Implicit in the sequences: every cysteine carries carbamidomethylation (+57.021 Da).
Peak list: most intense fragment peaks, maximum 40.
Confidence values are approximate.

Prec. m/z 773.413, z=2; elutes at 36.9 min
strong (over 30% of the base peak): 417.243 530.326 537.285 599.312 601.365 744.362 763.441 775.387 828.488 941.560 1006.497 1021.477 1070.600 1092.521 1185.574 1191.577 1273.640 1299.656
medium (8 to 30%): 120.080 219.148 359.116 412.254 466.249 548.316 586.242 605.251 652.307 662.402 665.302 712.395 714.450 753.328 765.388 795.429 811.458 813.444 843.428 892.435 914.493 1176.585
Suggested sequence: VFDNEINIAIAQAK [0.99]
Molecular formula: C69H112N18O22
Theoretical neutral mass: 1544.8199 Da
Intensity explained: 34%
Bonds covered: 7 of 13
Neutral mass: 1544.811 Da
Residues whose order the peaks leave open: V1-N4, A11-K14
Fragment ions: 828.488 is y8; 941.560 is y9; 601.365 is y6; 417.243 is y4; 1070.600 is y10; 530.326 is y5; 714.450 is y7; 219.148 is a2; 605.251 is b5; 120.080 is immonium F; 811.458 is y8-NH3; 359.116 is internal-DNE; 412.254 is internal-INIA

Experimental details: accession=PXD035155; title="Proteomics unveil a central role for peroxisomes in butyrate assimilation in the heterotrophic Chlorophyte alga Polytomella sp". The sample analysed here came from Polytomella sp. SAG 198.80. Sample conditions: strain: SAG 198.80; material: cells; medium: HAP medium with acetate (1 gC/L); time: exponential growth phase. Digestion: trypsin. What were the spectra measured on? Q Exactive HF.